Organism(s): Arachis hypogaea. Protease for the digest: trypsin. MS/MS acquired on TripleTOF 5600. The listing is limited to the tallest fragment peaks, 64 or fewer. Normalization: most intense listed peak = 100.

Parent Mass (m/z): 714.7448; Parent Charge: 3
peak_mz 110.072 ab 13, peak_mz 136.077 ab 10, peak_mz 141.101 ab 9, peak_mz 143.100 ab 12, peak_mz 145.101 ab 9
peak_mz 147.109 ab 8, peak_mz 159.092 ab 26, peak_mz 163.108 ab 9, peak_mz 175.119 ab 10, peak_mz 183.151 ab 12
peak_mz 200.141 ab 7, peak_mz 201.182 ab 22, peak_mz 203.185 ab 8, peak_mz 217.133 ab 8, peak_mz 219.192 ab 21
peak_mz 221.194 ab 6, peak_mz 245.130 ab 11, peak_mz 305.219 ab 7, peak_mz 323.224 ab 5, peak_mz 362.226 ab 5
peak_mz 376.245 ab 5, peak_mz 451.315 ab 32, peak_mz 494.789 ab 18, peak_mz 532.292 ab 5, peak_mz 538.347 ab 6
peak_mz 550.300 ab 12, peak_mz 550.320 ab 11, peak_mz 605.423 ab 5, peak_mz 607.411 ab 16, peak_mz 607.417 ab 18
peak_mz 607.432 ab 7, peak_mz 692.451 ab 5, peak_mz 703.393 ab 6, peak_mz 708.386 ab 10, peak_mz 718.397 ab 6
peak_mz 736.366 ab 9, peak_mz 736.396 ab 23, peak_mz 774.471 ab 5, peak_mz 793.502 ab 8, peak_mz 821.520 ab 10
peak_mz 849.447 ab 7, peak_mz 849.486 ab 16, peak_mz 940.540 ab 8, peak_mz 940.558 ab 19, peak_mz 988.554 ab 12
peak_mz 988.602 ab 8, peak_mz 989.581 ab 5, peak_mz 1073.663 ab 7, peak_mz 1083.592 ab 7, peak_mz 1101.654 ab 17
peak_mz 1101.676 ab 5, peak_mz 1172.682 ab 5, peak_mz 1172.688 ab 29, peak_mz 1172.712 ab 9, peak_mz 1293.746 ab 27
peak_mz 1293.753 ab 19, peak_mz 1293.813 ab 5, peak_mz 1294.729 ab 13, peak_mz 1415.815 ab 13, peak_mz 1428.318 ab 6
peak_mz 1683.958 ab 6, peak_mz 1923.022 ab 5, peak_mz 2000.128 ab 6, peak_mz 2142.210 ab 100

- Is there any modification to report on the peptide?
  Yep: an iTRAQ 8-plex tag on the N-terminus and an iTRAQ 8-plex tag on K12.

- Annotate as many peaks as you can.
  2142.210: p+
1293.746: y8+
159.092: Imm-W
736.396: b4+
607.417: y2+
849.486: b5+
550.320: b3+
821.520: y4+
175.119: y1+
1083.592: y6+
718.397: b4-H2O+

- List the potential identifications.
  (+304.21)-GSTWIPIFDVDK(+304.21)R - almost certain